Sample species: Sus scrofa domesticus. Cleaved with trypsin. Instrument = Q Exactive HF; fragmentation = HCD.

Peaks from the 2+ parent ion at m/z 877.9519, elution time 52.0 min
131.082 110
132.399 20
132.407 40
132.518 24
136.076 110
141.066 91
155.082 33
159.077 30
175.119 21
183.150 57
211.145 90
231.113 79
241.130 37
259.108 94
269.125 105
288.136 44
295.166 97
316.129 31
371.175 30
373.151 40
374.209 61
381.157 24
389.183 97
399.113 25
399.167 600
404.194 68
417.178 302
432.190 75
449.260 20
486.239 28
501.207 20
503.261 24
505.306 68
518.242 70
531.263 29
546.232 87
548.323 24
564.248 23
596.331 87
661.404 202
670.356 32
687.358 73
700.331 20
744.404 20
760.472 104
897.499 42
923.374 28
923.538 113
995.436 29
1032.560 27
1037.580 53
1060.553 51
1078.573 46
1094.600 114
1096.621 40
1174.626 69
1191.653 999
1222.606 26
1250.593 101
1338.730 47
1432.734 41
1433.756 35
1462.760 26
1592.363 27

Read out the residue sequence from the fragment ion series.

The 2+ precursor at m/z 877.9519 corresponds to a neutral mass of 1753.889 Da.

y ladder from the C-terminus, baseline water + proton = 19.018:
y2 295.166: +276.148 = a gap (could be L/I + Y, in either order)
y4 505.306: +210.140 = a gap (could be L/I + P, in either order)
y5 661.404: +156.098 = R
y6 760.472: +99.068 = V
y7 923.538: +163.066 = Y
y8 1037.580: +114.042 = N
y9 1094.600: +57.020 = G
y10 1191.653: +97.053 = P
y11 1338.730: +147.077 = F
MH+ exceeds the last y ion by 416.17, corresponding to residues left unassigned

b series, read from the N-terminus, beginning at a proton (1.007):
b2 259.108: +258.101 = maybe E + E
b3 316.129: +57.021 = G
b4 417.178: +101.049 = T
b5 564.248: +147.070 = F
b? 995.436: +431.188 = residues left unassigned
b? 1250.593: +255.157 = a gap (could be R + V, in either order)

So far the sequence reads (258.101 Da)GTFPGNYVR(210.140 Da)(276.148 Da), with masses in place of the unread parts.

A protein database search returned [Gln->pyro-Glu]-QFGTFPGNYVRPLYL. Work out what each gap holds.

[Gln->pyro-Glu]-QF accounts for the 258.101 gap (calc. 258.100).
PL accounts for the 210.140 gap (calc. 210.137).
YL accounts for the 276.148 gap (calc. 276.147).
Calculated mass 1753.883 Da; observed 1753.889 Da.

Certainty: 0.99
Fragment matches: 295.166 is y2 +YL, 505.306 is y4 +PL, 661.404 is y5 +R, 760.472 is y6 +V, 923.538 is y7 +Y, 1037.580 is y8 +N, 1094.600 is y9 +G, 1191.653 is y10 +P, 596.331 is y10(2+), 1338.730 is y11 +F, 259.108 is b2 +[Gln->pyro-Glu]-QF, 316.129 is b3 +G, 417.178 is b4 +T, 564.248 is b5 +F, 995.436 is b9, 1250.593 is b11 +VR, 1174.626 is y10-NH3, 399.167 is b4-H2O, 546.232 is b5-H2O, 231.113 is a2, 288.136 is a3, 389.183 is a4, 1222.606 is a11, 131.082 is internal-GT-CO, 141.066 is internal-GT-H2O, 155.082 is internal-PG, 159.077 is internal-GT, 183.150 is internal-PL-CO, 211.145 is internal-PL, 269.125 is internal-PGN, 374.209 is internal-PLY, 432.190 is internal-PGNY, 687.358 is internal-PGNYVR, 136.076 is imm Y